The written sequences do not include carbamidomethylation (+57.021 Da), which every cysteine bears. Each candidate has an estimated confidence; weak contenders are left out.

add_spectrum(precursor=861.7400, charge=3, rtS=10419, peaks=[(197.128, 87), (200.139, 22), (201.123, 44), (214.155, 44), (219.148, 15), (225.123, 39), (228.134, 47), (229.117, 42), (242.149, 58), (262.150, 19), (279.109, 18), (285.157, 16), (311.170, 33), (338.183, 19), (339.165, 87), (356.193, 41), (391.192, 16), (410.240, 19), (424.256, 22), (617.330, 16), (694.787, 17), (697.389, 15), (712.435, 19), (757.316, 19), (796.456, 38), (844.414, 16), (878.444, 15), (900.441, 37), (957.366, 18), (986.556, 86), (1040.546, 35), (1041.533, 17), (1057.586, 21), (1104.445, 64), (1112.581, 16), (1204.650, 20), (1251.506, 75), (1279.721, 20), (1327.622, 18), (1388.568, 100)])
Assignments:
y2 +SR: 262.150
y3 +E: 391.192
y7: 957.366
y8 +F: 1104.445
y9 +F: 1251.506
y10 +H: 1388.568
y10(2+): 694.787
b2 +QL: 242.149
b3 +N: 356.193
b2-NH3: 225.123
b3-H2O: 338.183
b3-NH3: 339.165
a2: 214.155
LN-CO internal: 200.139
LN internal: 228.134
Putative IDs:
- QLNIIQNAEAVHFFCNYEESR picked at isotope +1 (fairly confident, 85%)
- other (doubtful, 15%)
PTMs: only the fixed ones; Monoisotopic mass: 2581.2020 Da; Cleavages seen: 8 of 20; From protein: 4-aminobutyrate aminotransferase, mitochondrial (ABAT, P80404); Measured neutral mass: 2582.198 Da (M+1 peak); Residues whose order the peaks leave open: Q1-L2, I4-V11, C15-E18, S20-R21

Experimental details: Sampled organism(s): Homo sapiens. Recorded for this sample: material: colon mucosa biopsy (sigmoid); clinical group: healthy control; method: nanoLC C18, Q Exactive Plus, positive DDA, label-free. Digestion enzyme: trypsin. Peptides were fragmented with HCD.